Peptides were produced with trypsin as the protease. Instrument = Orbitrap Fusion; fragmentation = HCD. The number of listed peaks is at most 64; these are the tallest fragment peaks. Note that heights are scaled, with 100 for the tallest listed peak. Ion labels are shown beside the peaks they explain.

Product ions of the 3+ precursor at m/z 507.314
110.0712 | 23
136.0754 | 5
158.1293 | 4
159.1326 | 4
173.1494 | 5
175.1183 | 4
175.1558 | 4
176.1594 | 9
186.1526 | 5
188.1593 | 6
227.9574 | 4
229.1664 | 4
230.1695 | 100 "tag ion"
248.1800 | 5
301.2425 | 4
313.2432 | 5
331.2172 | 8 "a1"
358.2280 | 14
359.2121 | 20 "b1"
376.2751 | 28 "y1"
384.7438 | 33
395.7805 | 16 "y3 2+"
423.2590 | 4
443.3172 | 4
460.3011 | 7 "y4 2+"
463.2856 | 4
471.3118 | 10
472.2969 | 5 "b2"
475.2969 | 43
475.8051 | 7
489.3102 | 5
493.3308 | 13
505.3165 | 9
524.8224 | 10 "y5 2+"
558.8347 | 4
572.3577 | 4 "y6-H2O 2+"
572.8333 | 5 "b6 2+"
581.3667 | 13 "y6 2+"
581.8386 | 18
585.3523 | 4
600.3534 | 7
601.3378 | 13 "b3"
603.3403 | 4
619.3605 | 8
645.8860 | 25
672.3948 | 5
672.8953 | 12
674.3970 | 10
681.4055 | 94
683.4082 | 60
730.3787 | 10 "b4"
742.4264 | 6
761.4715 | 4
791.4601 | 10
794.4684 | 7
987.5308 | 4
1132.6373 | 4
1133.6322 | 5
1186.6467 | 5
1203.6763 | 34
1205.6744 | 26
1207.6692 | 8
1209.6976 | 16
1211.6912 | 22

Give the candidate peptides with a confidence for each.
{"(+229.16)-ELEEGK(+229.16)K(+229.16)": 0.99}

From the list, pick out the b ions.
b1, b2, b3, b4 and b6.

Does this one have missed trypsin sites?
The sequence shows 1: after K6.